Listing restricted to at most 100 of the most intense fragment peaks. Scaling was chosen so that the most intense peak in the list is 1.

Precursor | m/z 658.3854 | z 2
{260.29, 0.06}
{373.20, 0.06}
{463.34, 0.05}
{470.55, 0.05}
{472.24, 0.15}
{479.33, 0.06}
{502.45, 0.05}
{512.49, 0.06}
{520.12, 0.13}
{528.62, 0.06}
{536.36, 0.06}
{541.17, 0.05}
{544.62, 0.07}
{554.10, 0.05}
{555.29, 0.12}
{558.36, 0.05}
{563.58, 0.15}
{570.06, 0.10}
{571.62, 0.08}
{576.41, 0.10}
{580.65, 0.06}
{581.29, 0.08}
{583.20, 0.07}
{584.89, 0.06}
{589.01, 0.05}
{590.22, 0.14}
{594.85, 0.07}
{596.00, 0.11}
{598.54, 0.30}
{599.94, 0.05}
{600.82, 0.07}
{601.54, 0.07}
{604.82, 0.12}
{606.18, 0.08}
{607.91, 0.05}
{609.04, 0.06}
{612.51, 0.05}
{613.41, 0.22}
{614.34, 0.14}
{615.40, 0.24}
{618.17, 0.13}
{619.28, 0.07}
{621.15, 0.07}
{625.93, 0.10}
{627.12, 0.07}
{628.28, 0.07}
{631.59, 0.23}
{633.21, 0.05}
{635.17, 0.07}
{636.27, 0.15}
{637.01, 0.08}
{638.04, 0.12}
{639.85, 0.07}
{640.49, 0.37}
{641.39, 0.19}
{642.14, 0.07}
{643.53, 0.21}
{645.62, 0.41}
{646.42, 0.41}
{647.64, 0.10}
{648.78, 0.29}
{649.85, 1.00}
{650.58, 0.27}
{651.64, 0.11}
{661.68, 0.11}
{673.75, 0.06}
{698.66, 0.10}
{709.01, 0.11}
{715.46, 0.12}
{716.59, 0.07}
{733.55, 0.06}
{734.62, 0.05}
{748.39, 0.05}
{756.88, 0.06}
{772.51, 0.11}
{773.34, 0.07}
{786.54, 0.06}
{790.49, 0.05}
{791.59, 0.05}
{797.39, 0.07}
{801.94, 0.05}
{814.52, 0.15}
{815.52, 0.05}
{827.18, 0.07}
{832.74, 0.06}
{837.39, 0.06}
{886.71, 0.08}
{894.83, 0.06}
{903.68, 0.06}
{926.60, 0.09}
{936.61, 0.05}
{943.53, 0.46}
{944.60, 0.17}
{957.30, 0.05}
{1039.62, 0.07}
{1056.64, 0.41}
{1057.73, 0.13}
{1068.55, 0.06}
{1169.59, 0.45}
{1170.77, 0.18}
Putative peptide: QLIQYLSPIPK(+15.99) (moderate, 80%); QLIQYSLPIPK(+15.99) (very weak, 5%)
The order of two neighbouring residues is in doubt.
Precursor neutral mass: 1314.756 Da
Labelled peaks (top candidate): 260.29 y2, 373.20 y3, 943.53 b8, 1056.64 b9, 628.28 b5-H2O, 926.60 b8-NH3, 1039.62 b9-NH3, 944.60 b8 isotope, 1057.73 b9 isotope

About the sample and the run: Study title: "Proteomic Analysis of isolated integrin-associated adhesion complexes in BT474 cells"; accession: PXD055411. Biological source: Homo sapiens. Recorded for this sample: strain: BT474; material: isolated integrin-associated adhesion complexes. Spectrometer: LTQ FT. Fragments were measured at unit resolution, so match them within 0.5 m/z.